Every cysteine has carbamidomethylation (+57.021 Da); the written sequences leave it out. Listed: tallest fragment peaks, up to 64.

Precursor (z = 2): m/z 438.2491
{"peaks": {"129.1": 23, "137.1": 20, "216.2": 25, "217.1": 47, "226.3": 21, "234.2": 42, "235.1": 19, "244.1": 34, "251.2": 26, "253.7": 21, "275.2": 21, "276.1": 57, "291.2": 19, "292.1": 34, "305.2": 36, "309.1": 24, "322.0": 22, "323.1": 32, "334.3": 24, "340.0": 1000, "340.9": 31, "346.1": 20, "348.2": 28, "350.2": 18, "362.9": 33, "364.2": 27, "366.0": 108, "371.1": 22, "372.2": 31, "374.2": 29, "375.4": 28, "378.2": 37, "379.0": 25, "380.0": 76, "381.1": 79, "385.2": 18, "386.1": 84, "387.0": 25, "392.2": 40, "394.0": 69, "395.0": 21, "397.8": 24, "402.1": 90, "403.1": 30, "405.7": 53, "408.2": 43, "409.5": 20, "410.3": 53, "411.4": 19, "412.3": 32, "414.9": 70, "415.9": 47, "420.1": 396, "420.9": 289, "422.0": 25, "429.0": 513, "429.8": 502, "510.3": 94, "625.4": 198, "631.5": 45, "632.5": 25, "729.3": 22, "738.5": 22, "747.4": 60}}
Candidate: NK(+8)DGINAK(+8) 95%
Monoisotopic mass: 874.4843 Da
Backbone bonds with an ion: 3 of 7
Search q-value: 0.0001
Neutral mass: 874.484 Da
Ions assigned: 234.2: b2-NH3, 251.2: b2, 340.0: y3, 348.2: b3-H2O, 366.0: b3, 429.0: precursor-H2O 2+, 510.3: y5, 625.4: y6

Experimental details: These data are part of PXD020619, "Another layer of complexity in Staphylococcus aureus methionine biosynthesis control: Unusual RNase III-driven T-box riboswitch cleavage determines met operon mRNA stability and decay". Material from Staphylococcus aureus subsp. aureus str. Newman was analysed. Proteins were subjected to digestion with trypsin. Fragment ions were generated by CID. Expect fragment mass errors of up to 0.5 m/z.